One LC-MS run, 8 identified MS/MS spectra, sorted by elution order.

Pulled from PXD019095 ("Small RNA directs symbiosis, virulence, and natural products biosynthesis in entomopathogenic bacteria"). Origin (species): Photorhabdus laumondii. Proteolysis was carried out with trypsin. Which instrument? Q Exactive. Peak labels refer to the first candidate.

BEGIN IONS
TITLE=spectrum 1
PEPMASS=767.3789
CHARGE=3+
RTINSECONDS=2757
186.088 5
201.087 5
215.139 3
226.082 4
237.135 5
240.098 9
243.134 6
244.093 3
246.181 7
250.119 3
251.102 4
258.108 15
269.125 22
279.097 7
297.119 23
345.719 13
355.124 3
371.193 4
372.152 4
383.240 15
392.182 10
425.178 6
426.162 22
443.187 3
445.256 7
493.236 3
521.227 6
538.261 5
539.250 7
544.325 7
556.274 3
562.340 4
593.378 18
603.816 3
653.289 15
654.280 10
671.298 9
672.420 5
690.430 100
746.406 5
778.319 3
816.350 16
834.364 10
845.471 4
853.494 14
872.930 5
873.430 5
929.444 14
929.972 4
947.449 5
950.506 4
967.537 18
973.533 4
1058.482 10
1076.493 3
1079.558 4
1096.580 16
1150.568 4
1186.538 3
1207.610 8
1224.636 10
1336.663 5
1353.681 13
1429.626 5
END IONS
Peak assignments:
246.181	y2 +VK
383.240	y3 +H
593.378	y5 +PL
690.430	y6 +P
345.719	y6^2+
853.494	y7 +Y
967.537	y8 +N
1096.580	y9 +E
1224.636	y10 +Q
1353.681	y11 +E
872.930	y14^2+ +DYL
186.088	b2 +QG
443.187	b5 +GAE
556.274	b6 +I
671.298	b7 +D
834.364	b8 +Y
947.449	b9 +L
1076.493	b10 +E
950.506	y8-NH3
1079.558	y9-NH3
1207.610	y10-NH3
603.816	y10-H2O^2+
1336.663	y11-NH3
226.082	b3-NH3
297.119	b4-NH3
425.178	b5-H2O
426.162	b5-NH3
538.261	b6-H2O
539.250	b6-NH3
653.289	b7-H2O
654.280	b7-NH3
816.350	b8-H2O
1058.482	b10-H2O
1186.538	b11-H2O
1429.626	b13-H2O
1150.568	prec^2+
201.087	internal AE
215.139	internal EI-CO
237.135	internal HV
240.098	internal EQ-H2O
243.134	internal EI
244.093	internal EN
251.102	internal DY-CO
258.108	internal EQ
279.097	internal DY
371.193	internal LEQ
372.152	internal QEN
392.182	internal IDY
445.256	internal PPLH
521.227	internal EIDY
544.325	internal PPLHV
873.430	y14^2+ 13C
Shortlist: {"QGGAEIDYLEQENYPPLHVK": 0.99}
Formula: C103H154N26O34 | Observed mass: 2299.115 Da | Order not fixed by the main ion series: Q1-G2, G3-E5, P16-L17, V19-K20

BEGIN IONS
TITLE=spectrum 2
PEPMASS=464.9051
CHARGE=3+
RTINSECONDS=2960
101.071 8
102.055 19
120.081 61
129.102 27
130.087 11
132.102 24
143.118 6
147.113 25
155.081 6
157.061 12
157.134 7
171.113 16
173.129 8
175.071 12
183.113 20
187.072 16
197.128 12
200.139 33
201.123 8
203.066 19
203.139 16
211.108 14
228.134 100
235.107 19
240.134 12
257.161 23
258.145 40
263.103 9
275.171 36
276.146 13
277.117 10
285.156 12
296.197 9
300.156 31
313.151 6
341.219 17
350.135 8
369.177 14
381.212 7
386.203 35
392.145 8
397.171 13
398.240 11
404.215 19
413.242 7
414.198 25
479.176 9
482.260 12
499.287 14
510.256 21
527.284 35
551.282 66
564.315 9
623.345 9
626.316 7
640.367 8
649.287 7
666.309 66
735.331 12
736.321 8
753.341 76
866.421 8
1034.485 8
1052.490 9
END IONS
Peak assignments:
147.113	y1 +K
275.171	y2 +Q
404.215	y3 +E
551.282	y4 +F
276.146	y4^2+
666.309	y5 +D
753.341	y6 +S
866.421	y7 +L
1052.490	y9 +GE
228.134	b2 +LN
341.219	b3 +I
398.240	b4 +G
527.284	b5 +E
640.367	b6 +L
129.102	y1-H2O
130.087	y1-NH3
257.161	y2-H2O
258.145	y2-NH3
386.203	y3-H2O
649.287	y5-NH3
735.331	y6-H2O
736.321	y6-NH3
1034.485	y9-H2O
211.108	b2-NH3
381.212	b4-NH3
510.256	b5-NH3
623.345	b6-NH3
200.139	a2
499.287	a5
143.118	internal IG-CO
171.113	internal IG
173.129	internal LS-CO
175.071	internal SD-CO
183.113	internal LS-H2O
187.072	internal GE
201.123	internal LS
203.066	internal SD
235.107	internal DF-CO
263.103	internal DF
277.117	internal FE
285.156	internal NIG
300.156	internal IGE
350.135	internal SDF
392.145	internal DFE
413.242	internal IGEL
414.198	internal NIGE
479.176	internal SDFE
101.071	Imm-Q
102.055	Imm-E
120.081	Imm-F
Shortlist: {"LNIGELSDFEQK": 0.99}
Formula: C61H97N15O22 | Observed mass: 1391.693 Da | Order not fixed by the main ion series: L1-N2

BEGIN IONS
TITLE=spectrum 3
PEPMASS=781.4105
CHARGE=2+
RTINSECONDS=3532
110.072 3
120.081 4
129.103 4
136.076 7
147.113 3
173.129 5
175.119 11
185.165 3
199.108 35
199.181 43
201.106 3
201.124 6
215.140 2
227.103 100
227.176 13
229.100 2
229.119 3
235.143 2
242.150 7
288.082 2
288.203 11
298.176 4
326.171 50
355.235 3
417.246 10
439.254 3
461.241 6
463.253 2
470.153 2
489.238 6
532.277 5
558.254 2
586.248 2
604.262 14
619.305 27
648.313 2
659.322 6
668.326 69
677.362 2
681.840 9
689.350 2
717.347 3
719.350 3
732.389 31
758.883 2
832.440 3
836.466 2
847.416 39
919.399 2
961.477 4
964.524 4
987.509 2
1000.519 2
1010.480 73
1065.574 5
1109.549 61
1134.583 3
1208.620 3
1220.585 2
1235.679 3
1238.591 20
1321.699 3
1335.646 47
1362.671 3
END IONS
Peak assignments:
175.119	y1 +R
288.203	y2 +L
417.246	y3 +E
532.277	y4 +D
619.305	y5 +S
732.389	y6 +I
847.416	y7 +D
1010.480	y8 +Y
1109.549	y9 +V
1238.591	y10 +E
1335.646	y11 +P
668.326	y11^2+
227.176	b2 +LI
1220.585	y10-H2O
659.322	y11-H2O^2+
199.181	a2
173.129	internal IS-CO
199.108	internal PE-CO
201.124	internal IS
227.103	internal PE
229.119	internal EV
326.171	internal PEV
439.254	internal IPEV
489.238	internal PEVY
604.262	internal PEVYD
717.347	internal PEVYDI
136.076	Imm-Y
Shortlist: {"LIPEVYDISDELR": 0.99}
Formula: C70H112N16O24 | Observed mass: 1560.806 Da | Order not fixed by the main ion series: none

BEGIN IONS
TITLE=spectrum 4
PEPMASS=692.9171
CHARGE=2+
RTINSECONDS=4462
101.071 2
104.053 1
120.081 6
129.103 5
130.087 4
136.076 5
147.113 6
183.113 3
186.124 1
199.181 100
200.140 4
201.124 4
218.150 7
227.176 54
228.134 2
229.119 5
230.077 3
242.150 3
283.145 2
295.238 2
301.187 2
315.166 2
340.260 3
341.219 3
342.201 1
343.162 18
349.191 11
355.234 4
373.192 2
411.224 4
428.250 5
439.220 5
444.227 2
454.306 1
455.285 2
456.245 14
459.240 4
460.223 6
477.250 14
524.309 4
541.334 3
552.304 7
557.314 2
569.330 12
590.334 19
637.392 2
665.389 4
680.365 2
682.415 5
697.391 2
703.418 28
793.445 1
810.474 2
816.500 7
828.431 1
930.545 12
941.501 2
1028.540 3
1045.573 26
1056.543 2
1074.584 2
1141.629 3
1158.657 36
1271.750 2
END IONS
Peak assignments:
147.113	y1 +K
218.150	y2 +A
349.191	y3 +M
477.250	y4 +Q
590.334	y5 +L
703.418	y6 +L
816.500	y7 +I
930.545	y8 +N
1045.573	y9 +D
1158.657	y10 +I
1271.750	y11 +I
227.176	b2 +LI
340.260	b3 +I
455.285	b4 +D
569.330	b5 +N
682.415	b6 +I
129.103	y1-H2O
130.087	y1-NH3
200.140	y2-H2O
201.124	y2-NH3
459.240	y4-H2O
460.223	y4-NH3
1028.540	y9-NH3
1141.629	y10-NH3
552.304	b5-NH3
665.389	b6-NH3
199.181	a2
541.334	a5
228.134	internal NI
229.119	internal ID
230.077	internal DN
242.150	internal LQ
341.219	internal NIL
342.201	internal IID
343.162	internal IDN
355.234	internal LLQ
373.192	internal LQM
444.227	internal LQMA
454.306	internal NILL
456.245	internal IIDN
101.071	Imm-Q
104.053	Imm-M
Shortlist: {"LIIDNILLQMAK": 0.99}
Formula: C63H113N15O17S | Observed mass: 1383.820 Da | Order not fixed by the main ion series: none

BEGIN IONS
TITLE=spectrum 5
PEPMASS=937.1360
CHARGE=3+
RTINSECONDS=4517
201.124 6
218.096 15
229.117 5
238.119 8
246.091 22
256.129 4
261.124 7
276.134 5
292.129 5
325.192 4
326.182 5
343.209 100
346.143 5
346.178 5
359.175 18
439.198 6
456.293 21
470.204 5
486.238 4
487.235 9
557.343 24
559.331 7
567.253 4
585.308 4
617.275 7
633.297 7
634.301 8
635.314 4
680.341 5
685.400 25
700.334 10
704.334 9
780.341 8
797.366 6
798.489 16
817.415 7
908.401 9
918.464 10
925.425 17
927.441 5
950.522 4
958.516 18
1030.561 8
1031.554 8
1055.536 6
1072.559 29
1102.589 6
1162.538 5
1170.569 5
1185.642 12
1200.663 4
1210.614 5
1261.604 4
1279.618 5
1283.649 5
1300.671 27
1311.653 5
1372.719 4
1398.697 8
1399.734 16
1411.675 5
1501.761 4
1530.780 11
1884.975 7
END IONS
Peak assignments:
343.209	y3 +PAR
456.293	y4 +L
557.343	y5 +T
685.400	y6 +Q
798.489	y7 +L
958.516	y8 +C[Carbamidomethyl]
1072.559	y9 +N
1185.642	y10 +L
1300.671	y11 +D
1399.734	y12 +V
1530.780	y13 +M
1884.975	y17
246.091	b2 +NM
359.175	b3 +I
487.235	b5 +GA
634.301	b6 +F
797.366	b7 +Y
925.425	b8 +Q
1279.618	b12
326.182	y3-NH3
1055.536	y9-NH3
1283.649	y11-NH3
470.204	b5-NH3
617.275	b6-NH3
780.341	b7-NH3
908.401	b8-NH3
1162.538	b11-H2O
1261.604	b12-H2O
218.096	a2
201.124	internal DL-CO
229.117	internal DL
238.119	internal PAS-H2O
256.129	internal PAS
276.134	internal GAF
292.129	internal YQ
346.143	internal MVD
439.198	internal FYQ
486.238	internal PASVM
585.308	internal PASVMV
635.314	b6 13C
Shortlist: {"NMIGAFYQPASVMVDLNC[Carbamidomethyl]LQTLPAR": 0.99}
Formula: C123H197N33O36S3 | Observed mass: 2808.386 Da | Order not fixed by the main ion series: N1-M2, G4-A5, P9-V12, P23-R25

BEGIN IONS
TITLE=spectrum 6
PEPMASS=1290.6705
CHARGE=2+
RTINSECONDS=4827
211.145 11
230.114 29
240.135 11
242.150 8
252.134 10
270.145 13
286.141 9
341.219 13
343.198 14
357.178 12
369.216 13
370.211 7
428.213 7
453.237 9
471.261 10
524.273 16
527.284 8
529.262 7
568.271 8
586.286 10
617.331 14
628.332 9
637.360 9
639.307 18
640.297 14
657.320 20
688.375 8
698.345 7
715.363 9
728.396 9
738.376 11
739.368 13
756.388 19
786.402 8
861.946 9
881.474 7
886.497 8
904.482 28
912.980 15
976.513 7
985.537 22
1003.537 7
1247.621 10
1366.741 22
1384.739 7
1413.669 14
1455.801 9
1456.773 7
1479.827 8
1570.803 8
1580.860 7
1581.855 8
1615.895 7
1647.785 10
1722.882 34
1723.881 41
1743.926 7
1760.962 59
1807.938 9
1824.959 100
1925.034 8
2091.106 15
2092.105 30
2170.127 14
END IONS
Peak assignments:
1366.741	y12
1479.827	y13 +L
1580.860	y14 +T
1824.959	y16 +PM[Oxidation]
912.980	y16^2+
230.114	b2 +TQ
343.198	b3 +L
471.261	b4 +Q
586.286	b5 +D
657.320	b6 +A
756.388	b7 +V
1760.962	y16-CH4SO
1807.938	y16-NH3
904.482	y16-NH3^2+
2092.105	y19-H2O
568.271	b5-H2O
639.307	b6-H2O
640.297	b6-NH3
738.376	b7-H2O
739.368	b7-NH3
728.396	a7
242.150	internal QL
286.141	internal DAV
357.178	internal LQD
370.211	internal QLQ
428.213	internal LQDA
1581.855	y14 13C
Shortlist: {"TQLQDAVPM[Oxidation]TLGQEFNAFSILLK": 0.90}
Formula: C116H186N28O36S | Observed mass: 2579.326 Da | Order not fixed by the main ion series: T1-Q2, P8-M9, G12-K23

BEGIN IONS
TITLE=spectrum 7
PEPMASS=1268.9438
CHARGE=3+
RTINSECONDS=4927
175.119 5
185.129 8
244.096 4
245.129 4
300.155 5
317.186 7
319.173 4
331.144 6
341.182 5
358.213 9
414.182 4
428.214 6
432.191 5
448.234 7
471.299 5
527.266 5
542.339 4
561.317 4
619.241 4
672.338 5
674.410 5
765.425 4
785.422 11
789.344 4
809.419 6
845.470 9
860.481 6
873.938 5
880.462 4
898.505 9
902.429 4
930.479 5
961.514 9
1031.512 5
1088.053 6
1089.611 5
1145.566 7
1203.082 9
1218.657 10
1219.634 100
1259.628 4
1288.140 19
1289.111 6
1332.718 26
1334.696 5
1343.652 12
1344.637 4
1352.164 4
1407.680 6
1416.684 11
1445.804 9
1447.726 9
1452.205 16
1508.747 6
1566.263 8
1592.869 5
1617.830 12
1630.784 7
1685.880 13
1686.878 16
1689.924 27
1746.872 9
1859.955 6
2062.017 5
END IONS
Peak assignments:
175.119	y1 +R
448.234	y4 +MAA
561.317	y5 +I
674.410	y6 +L
961.514	y9 +TGE
1089.611	y10 +K
1218.657	y11 +E
1447.726	y13 +ND
1617.830	y15 +GL
809.419	y15^2+
1746.872	y16 +E
873.938	y16^2+
1859.955	y17 +I
930.479	y17^2+
2062.017	y19 +SD
1031.512	y19^2+
1088.053	y20^2+ +L
1145.566	y21^2+ +D
1203.082	y22^2+ +D
1259.628	y23^2+ +I
1288.140	y24^2+ +G
1352.164	y25^2+ +Q
1416.684	y26^2+ +E
1452.205	y27^2+ +A
1508.747	y28^2+ +L
331.144	b3 +GIC[Carbamidomethyl]
432.191	b4 +T
789.344	b7 +LED
902.429	b8 +L
1343.652	y25-NH3^2+
1407.680	y26-H2O^2+
414.182	b4-H2O
527.266	b5-H2O
185.129	internal LA
245.129	internal IM
300.155	internal DLA
358.213	internal LIM
428.214	internal EQGI
Shortlist: {"GIC[Carbamidomethyl]TLEDLAEQGIDDLSDIEGLNDEKTGELIMAAR": 0.99}
Formula: C158H262N42O62S2 | Observed mass: 3803.810 Da | Order not fixed by the main ion series: G1-C3, L5-D7, S17-D18, G21-L22, N23-D24, T27-E29, M32-A34

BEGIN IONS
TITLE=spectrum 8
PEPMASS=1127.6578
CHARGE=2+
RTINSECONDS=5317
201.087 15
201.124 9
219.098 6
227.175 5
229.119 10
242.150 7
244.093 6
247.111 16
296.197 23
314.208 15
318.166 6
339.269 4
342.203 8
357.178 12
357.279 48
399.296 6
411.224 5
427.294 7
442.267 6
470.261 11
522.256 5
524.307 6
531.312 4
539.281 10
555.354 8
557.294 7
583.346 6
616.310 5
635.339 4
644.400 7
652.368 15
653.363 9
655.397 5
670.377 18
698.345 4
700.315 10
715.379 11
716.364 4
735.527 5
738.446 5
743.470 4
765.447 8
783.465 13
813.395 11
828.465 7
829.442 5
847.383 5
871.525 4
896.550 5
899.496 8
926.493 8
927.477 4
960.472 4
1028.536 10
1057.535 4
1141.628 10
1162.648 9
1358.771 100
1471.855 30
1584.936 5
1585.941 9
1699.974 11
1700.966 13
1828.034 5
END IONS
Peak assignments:
531.312	y5
644.400	y6 +L
743.470	y7 +V
871.525	y8 +Q
1162.648	y10 +YQ
1358.771	y12 +PV
1471.855	y13 +L
1584.936	y14 +I
1699.974	y15 +D
1828.034	y16 +Q
201.124	b2 +LS
314.208	b3 +L
427.294	b4 +L
555.354	b5 +Q
670.377	b6 +D
783.465	b7 +I
896.550	b8 +L
442.267	y4-H2O
296.197	b3-H2O
652.368	b6-H2O
765.447	b7-H2O
399.296	a4
201.087	internal AE
227.175	internal LL
229.119	internal DI
242.150	internal LQ
244.093	internal QD
342.203	internal DIL
357.178	internal LQD
470.261	internal LLQD
616.310	internal PVYQQ
715.379	internal PVYQQV
653.363	b6-H2O 13C
1585.941	y14 13C
1700.966	y15 13C
Shortlist: {"LSLLQDILPVYQQVLAELAK": 0.99}
Formula: C105H176N24O30 | Observed mass: 2253.301 Da | Order not fixed by the main ion series: L1-S2, P9-V10, Y11-Q12, A16-K20